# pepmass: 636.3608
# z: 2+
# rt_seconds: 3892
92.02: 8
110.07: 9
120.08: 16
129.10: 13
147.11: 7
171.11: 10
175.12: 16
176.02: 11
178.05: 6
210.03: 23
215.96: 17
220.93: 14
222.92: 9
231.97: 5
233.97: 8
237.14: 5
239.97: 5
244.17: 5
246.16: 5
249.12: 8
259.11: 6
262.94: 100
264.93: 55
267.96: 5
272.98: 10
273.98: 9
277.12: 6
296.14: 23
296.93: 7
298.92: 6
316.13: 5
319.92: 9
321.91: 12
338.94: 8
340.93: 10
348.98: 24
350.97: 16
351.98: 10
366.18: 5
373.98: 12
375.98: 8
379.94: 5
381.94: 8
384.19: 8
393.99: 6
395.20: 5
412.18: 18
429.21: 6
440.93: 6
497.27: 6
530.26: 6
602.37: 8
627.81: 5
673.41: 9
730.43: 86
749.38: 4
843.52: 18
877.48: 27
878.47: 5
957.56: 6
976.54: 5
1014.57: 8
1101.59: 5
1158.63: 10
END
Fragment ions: 171.11 b2, 175.12 y1, 259.11 internal SGN, 316.13 internal GSGN, 412.18 b5-NH3, 429.21 b5, 602.37 y5, 673.41 y6, 730.43 y7, 843.52 y8, 957.56 y9, 1014.57 y10, 1158.63 y12
Top hit: IGSGNIGATNVLR
P(correct): 90%
Mods: none; Chemical formula: C53H94N18O18; Theoretical neutral mass: 1270.6993 Da; Error: +6.0 ppm; Bonds covered: 9 of 12; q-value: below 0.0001; Precursor neutral mass: 1270.707 Da

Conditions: Digestion of the proteins employed trypsin. Instrument for these spectra: Q Exactive.